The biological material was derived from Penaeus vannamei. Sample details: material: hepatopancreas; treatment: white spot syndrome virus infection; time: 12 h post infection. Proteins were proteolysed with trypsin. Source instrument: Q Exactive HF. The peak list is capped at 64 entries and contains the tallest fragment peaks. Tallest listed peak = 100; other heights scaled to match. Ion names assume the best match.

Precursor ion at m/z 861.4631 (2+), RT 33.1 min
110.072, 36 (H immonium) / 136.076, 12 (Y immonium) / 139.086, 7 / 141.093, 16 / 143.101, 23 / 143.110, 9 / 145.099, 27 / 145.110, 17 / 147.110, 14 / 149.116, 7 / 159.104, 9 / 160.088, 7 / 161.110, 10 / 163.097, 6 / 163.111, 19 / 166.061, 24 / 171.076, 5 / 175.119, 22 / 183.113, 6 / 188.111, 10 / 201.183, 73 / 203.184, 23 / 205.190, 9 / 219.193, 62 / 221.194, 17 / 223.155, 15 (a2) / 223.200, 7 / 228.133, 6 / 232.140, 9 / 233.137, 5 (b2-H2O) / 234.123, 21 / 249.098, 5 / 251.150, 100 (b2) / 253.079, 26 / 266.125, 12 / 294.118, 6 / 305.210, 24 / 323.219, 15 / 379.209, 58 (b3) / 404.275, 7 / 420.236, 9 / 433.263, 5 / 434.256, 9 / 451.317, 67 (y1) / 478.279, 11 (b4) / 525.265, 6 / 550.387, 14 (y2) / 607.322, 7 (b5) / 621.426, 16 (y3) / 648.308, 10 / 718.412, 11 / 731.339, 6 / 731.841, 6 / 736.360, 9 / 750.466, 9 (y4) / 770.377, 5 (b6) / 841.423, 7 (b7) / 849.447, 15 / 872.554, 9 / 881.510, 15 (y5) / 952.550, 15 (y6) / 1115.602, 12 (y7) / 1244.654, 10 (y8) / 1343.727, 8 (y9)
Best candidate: LHQVEYAMEAVK[iTRAQ8plex], probability 99%
PTMs: an iTRAQ 8-plex tag on K12
Elemental formula: C70[13C]7H124N19[15N]O22S
Matched intensity: 39%
Protein match: Proteasome subunit alpha type (C7M84_005463, A0A3R7MGN6)
Residues: 19-30
Neutral mass: 1720.912 Da
Order taken from the database: L1-H2